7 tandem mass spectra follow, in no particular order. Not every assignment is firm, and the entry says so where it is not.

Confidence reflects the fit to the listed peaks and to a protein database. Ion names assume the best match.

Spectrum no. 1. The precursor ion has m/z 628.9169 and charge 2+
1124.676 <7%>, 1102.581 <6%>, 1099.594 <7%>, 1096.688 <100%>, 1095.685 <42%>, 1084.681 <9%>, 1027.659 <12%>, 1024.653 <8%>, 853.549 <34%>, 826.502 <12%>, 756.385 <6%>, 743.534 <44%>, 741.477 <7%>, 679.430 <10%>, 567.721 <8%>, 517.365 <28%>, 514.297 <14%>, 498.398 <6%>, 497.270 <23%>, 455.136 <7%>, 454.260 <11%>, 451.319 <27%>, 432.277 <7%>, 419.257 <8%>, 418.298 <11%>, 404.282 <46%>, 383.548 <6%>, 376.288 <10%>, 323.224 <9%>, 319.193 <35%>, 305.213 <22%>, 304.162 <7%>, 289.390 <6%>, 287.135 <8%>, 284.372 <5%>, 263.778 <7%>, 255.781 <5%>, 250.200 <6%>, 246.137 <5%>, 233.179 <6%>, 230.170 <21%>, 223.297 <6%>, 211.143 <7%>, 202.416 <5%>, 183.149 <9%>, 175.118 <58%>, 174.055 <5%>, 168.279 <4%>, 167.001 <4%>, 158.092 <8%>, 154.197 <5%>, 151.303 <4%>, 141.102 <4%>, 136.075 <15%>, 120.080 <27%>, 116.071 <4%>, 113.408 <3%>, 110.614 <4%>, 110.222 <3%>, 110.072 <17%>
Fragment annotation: y1 (175.12) | y2 (304.16) | y4 (514.30) | y7 (853.55) | b1 (404.28) | b2 (517.37) | b4 (743.53) | y1-NH3 (158.09) | y2-NH3 (287.14) | y4-NH3 (497.27) | a1 (376.29) | whole tag (305.21)
Possible sequences:
1. (+304.21)-VLLLPLER | 65%
Neutral mass: 1255.819 Da

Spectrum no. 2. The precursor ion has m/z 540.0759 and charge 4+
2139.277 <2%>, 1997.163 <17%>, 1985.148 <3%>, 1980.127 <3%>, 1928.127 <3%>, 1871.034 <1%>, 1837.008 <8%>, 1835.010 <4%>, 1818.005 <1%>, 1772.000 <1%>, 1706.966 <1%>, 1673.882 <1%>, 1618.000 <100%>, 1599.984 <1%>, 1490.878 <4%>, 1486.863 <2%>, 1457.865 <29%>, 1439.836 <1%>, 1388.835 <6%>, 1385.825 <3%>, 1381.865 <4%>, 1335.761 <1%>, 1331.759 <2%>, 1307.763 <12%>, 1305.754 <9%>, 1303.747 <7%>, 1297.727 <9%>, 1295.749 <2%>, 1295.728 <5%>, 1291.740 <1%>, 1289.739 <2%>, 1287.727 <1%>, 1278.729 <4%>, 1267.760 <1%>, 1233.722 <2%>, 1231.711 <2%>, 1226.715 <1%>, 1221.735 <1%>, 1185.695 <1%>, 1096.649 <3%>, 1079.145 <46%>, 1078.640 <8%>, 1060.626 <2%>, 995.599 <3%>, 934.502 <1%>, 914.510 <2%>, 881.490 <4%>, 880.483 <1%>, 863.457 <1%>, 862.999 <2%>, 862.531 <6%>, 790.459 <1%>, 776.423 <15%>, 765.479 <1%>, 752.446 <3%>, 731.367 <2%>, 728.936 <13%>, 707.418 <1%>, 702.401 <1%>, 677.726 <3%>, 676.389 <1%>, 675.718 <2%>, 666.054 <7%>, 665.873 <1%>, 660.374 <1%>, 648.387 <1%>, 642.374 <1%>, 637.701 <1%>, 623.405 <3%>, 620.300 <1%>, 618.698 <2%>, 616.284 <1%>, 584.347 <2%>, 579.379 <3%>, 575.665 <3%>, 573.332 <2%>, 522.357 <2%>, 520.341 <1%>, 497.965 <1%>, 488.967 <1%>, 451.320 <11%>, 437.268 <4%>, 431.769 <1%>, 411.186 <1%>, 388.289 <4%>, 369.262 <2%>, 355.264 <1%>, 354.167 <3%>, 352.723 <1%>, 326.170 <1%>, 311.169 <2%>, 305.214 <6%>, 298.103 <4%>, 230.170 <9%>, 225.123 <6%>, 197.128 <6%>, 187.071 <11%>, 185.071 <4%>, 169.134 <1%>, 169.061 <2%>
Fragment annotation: y1 (451.32) | y2 (579.38) | y4 (765.48) | y5 (862.53) | y5^2 (431.77) | y7 (1381.87) | b4 (776.42) | b5 (863.46) | b6 (1295.75) | b6^2 (648.39) | b8^3 (497.97) | b10 (1706.97) | b2-NH3 (573.33) | b6-NH3 (1278.73) | a6 (1267.76) | parent^2 (1079.15) | whole tag (305.21)
Possible sequences:
1. (+304.21)-READSK(+304.21)PVSQK(+304.21) | 85%
Mass error: +0.5 ppm | Neutral mass: 2156.274 Da | Residues the ladder does not order: R1-D4

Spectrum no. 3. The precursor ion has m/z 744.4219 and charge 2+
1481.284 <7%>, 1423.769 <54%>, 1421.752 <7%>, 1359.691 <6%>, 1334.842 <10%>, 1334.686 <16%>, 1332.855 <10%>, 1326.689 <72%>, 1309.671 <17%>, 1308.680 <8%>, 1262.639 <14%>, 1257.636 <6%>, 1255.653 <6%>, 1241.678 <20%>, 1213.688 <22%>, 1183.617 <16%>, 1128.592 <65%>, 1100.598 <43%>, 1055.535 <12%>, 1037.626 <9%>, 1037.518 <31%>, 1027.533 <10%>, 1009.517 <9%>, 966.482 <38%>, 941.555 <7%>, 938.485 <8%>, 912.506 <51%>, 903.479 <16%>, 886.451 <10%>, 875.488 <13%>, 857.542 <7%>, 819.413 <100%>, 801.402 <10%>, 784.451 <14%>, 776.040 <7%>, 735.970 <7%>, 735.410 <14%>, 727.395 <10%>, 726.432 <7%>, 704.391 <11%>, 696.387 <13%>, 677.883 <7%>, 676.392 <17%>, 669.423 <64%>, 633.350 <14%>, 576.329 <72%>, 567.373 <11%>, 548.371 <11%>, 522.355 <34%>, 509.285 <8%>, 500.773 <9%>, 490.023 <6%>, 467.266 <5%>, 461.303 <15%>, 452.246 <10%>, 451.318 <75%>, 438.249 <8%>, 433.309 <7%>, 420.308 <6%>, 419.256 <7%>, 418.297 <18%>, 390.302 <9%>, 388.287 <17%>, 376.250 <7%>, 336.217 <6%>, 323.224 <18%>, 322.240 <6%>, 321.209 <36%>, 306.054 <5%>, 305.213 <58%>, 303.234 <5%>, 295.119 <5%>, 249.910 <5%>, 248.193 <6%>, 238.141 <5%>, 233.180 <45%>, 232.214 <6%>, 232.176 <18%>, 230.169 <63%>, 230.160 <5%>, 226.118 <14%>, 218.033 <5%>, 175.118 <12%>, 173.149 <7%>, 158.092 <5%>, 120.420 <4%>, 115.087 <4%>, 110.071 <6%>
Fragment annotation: y1 (451.32) | y2 (522.36) | y3 (669.42) | y4 (784.45) | b1 (419.26) | b4 (704.39) | b5 (819.41) | b6 (966.48) | b7 (1037.52) | y1-H2O (433.31) | b5-H2O (801.40) | a4 (676.39) | a6 (938.49) | a7 (1009.52) | parent-H2O^2 (735.41) | whole tag (305.21)
Possible sequences:
1. (+304.21)-NTPSDFAK(+304.21) | 55%
Neutral mass: 1486.829 Da

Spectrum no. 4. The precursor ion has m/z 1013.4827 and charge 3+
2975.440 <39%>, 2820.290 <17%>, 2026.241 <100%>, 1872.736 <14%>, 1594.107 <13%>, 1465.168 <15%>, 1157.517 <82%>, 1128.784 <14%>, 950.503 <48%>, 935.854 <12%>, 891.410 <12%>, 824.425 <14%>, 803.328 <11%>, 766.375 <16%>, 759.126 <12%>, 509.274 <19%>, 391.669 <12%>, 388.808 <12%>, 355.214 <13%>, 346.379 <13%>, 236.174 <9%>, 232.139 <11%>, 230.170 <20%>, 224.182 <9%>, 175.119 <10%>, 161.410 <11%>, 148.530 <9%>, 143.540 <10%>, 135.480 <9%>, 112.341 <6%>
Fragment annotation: nothing assigned
Possible sequences: unidentified
Neutral mass: 3037.426 Da

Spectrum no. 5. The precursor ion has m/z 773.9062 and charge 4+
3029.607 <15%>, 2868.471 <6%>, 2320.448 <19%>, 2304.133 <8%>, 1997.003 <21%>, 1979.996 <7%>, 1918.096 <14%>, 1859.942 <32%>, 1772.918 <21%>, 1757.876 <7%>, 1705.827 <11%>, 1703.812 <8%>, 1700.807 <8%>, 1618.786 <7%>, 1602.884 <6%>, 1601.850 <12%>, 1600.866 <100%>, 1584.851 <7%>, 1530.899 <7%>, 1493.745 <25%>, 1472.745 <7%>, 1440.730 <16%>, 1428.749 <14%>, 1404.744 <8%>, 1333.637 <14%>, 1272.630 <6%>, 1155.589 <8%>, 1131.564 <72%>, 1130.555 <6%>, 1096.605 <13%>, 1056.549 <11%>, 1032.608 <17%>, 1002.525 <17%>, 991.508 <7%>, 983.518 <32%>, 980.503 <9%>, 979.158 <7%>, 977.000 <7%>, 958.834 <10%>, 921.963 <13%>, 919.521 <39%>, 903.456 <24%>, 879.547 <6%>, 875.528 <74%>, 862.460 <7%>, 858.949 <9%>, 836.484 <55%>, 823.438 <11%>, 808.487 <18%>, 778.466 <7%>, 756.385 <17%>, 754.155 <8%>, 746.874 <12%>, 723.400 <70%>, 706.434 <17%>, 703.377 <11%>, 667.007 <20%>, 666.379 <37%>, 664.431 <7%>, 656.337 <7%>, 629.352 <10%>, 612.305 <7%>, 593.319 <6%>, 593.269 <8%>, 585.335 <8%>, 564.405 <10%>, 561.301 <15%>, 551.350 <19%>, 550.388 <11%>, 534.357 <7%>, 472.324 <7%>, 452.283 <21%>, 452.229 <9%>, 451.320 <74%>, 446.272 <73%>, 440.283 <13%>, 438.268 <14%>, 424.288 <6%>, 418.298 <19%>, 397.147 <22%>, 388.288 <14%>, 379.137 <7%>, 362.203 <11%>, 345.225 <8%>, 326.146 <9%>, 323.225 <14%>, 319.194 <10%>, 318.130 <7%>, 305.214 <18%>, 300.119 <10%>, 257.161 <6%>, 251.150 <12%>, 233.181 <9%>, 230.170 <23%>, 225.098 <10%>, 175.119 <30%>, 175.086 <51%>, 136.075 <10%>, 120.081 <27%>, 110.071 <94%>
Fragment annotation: nothing assigned
Possible sequences: not identified
Neutral mass: 3091.596 Da

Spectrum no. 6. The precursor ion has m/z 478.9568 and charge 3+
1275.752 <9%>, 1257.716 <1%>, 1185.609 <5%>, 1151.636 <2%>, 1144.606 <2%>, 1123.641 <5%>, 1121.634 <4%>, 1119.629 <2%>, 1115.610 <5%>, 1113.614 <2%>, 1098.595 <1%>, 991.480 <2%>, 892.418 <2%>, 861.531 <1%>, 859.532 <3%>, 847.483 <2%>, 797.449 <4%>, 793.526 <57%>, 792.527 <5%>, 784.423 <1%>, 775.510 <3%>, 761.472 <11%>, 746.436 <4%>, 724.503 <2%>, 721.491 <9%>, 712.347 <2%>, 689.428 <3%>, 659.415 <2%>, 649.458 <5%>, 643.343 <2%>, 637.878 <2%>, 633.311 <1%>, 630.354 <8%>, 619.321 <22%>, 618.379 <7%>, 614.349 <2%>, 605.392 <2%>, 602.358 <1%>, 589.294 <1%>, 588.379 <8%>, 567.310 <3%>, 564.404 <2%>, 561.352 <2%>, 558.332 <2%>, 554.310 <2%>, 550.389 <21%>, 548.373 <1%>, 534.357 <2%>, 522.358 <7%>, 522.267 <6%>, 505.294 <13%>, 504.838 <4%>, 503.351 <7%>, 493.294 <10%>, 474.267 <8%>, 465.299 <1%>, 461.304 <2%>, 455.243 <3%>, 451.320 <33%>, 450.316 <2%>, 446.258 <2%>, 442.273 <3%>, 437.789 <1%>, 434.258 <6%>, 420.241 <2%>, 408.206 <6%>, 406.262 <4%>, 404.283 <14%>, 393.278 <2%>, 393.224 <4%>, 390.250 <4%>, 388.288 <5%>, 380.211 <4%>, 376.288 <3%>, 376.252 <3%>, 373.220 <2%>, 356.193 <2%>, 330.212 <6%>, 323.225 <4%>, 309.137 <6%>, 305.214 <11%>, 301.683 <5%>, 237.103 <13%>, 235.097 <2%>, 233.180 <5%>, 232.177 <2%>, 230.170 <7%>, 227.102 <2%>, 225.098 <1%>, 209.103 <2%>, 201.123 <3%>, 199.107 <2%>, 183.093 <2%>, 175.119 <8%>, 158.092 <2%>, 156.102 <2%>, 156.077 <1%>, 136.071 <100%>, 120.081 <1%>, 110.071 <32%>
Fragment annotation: y1 (451.32) | y2 (588.38) | y3 (689.43) | b1 (434.26) | b2 (505.29) | b3 (618.38) | b4 (746.44) | b5 (847.48) | a1 (406.26) | imm H (110.07) | whole tag (305.21)
Possible sequences:
1. (+304.21)-EALQTHK(+304.21) | 80%
Neutral mass: 1433.849 Da

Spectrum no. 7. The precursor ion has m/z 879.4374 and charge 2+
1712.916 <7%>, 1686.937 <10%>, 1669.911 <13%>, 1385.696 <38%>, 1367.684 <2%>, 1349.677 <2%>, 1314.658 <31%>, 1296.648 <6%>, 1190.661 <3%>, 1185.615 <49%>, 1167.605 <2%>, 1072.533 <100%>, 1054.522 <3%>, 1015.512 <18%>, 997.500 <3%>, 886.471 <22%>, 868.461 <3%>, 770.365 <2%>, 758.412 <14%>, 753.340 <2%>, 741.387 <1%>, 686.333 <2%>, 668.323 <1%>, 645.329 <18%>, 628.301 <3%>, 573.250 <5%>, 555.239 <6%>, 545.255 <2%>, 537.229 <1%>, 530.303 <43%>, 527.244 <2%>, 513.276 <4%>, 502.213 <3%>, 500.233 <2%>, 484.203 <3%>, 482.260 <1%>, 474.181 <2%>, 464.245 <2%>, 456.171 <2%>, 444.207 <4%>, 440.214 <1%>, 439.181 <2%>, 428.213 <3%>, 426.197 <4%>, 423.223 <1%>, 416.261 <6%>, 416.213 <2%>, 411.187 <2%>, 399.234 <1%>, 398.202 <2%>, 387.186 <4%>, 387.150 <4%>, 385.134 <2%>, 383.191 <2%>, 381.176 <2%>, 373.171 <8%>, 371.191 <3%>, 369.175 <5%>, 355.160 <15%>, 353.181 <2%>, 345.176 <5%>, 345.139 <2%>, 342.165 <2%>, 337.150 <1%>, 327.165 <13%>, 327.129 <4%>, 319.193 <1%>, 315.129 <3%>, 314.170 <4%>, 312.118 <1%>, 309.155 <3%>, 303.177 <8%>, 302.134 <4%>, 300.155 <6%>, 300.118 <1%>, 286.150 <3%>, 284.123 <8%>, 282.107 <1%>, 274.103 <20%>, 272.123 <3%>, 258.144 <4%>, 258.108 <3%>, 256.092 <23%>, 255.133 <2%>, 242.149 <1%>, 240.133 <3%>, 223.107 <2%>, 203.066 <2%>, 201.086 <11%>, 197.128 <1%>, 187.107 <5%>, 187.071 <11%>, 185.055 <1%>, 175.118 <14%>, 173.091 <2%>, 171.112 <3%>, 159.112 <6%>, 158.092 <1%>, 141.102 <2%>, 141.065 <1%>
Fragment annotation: nothing assigned
Possible sequences: unknown
Neutral mass: 1756.860 Da

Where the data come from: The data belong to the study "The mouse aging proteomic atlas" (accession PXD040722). The sample comes from Mus musculus. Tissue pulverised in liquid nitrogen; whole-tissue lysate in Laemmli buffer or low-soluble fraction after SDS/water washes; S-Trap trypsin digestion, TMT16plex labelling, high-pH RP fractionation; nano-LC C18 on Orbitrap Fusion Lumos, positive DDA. Protease: trypsin. The spectra were recorded on Orbitrap Fusion Lumos.